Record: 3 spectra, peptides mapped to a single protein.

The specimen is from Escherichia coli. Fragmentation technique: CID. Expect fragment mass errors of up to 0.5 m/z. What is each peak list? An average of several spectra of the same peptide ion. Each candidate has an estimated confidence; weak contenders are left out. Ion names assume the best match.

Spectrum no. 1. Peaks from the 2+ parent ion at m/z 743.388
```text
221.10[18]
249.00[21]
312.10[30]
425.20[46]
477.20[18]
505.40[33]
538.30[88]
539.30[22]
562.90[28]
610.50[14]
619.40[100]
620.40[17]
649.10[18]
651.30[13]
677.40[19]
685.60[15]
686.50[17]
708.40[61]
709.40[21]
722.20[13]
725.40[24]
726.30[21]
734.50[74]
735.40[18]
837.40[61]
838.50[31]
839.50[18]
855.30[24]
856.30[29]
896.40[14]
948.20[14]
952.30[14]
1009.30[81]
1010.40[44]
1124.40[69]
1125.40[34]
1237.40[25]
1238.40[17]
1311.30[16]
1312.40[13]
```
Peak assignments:
619.40  y11++
538.30  y4
1009.30  y9
734.50  parent-H2O++
1124.40  y10
708.40  y6
837.40  y7
425.20  y3
1010.40  y9 13C
1125.40  y10 13C
505.40  y9++
838.50  y7 13C
312.10  y2
562.90  y10++
539.30  y4 13C
249.00  b2
709.40  y6 13C
649.10  b6
477.20  b4
221.10  a2
952.30  y8
948.20  b9
651.30  y5
Ranking:
#1 TFIDGDEGILLHR [very high, 99%]

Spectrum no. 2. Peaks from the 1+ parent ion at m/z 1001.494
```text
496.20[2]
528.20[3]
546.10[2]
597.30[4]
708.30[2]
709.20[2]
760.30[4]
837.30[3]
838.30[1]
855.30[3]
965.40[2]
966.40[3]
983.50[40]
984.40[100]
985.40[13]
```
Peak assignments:
984.40  parent-NH3
983.50  parent-H2O
760.30  y6
597.30  y5
837.30  b7-H2O
Ranking:
#1 QLYTGYEK [very high, 99%]

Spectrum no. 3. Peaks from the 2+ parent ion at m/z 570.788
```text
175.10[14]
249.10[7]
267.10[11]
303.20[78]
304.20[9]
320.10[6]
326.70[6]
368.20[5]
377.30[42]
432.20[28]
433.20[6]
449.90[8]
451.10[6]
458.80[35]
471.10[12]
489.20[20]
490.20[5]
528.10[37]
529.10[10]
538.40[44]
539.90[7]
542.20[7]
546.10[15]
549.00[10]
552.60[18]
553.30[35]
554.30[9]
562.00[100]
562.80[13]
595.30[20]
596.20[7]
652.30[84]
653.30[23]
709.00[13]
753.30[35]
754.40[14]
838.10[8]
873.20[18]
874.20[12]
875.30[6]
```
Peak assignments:
562.00  parent-H2O++
652.30  y5
303.20  y2
377.30  y6++
458.80  y7++
753.30  y6
432.20  y3
653.30  y5 13C
595.30  y4
489.20  b4
546.10  b5
175.10  y1
754.40  y6 13C
471.10  b4-H2O
449.90  y7-H2O++
596.20  y4 13C
433.20  y3 13C
326.70  y5++
368.20  y6-H2O++
490.20  b4 13C
Ranking:
#1 Q(pyro)LYTGYEKR [very high, 99%]

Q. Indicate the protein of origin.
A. Citrate synthase (gltA, P0ABH7).

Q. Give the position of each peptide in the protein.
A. TFIDGDEGILLHR (58-70), QLYTGYEK (411-418), QLYTGYEKR (411-419).

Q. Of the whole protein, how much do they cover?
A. The peptides include 22 of the 427 residues of the protein (5%).